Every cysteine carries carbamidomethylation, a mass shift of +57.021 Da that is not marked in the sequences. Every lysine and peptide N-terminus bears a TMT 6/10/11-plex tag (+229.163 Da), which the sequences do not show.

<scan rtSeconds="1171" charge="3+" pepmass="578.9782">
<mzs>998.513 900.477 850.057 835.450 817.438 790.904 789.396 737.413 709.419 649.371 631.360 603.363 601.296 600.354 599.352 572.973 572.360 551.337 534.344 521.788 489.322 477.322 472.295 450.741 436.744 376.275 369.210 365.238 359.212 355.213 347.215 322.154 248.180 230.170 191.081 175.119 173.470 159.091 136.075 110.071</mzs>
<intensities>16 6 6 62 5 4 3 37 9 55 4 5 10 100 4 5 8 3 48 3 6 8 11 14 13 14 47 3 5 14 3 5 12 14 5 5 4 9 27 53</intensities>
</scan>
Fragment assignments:
  376.275 y1 +K
  477.322 y2 +T
  534.344 y3 +G
  649.371 y4 +D
  835.450 y5 +W
  998.513 y6 +Y
  359.212 b1 +E
  472.295 b2 +L
  600.354 b3 +Q
  737.413 b4 +H
  369.210 b4^2
  900.477 b5 +Y
  450.741 b5^2
  601.296 b7^2 +WD
  631.360 y4-H2O
  817.438 y5-H2O
  572.360 a3
  709.419 a4
  572.973 p-H2O^3
  110.071 H immonium
  136.075 Y immonium
  159.091 W immonium
  230.170 cleaved tag
Putative peptide: ELQHYWDGTK
Posterior probability: 0.99
Molecular formula: C74[13C]8H121N17[15N]2O22
Error: -0.9 ppm
Backbone bonds with an ion: 9 of 9
Source protein: Letm1 RBD domain-containing protein (CTHT_0073430, G0SHU7)
Neutral mass: 1733.913 Da

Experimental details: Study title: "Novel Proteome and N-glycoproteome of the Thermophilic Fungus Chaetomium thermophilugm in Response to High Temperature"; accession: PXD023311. The sample was sourced from Thermochaetoides thermophila. Sample details: strain: CGMCC 3.17990; material: mycelium; medium: CCM medium; time: 3 days growth; temperature: 30, 50 and 55 °C mixed in one TMT set; fraction: 1. The enzyme used for digestion was trypsin. Tandem mass spectra were obtained on Q Exactive Plus by means of HCD fragmentation.